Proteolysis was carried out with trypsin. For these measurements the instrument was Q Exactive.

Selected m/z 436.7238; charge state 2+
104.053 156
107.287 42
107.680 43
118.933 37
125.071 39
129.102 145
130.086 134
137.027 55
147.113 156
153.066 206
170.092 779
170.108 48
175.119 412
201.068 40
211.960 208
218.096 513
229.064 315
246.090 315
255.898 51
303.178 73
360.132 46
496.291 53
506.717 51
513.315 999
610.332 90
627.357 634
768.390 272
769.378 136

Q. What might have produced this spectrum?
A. NMNPLQR 99%

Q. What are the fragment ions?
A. immonium M 104.053 | y_1 175.119 | a_2 218.096 | b_2-NH3 229.064 | b_2 246.090 | y_2 303.178 | b_3 360.132 | y_4-NH3 496.291 | y_4 513.315 | y_5-NH3 610.332 | y_5 627.357

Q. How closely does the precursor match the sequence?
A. Theoretical m/z 436.7240; mass error -0.4 ppm.

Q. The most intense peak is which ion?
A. Identity of m/z 513.315: y_4 - the last 4 residues (PLQR), charge 1+.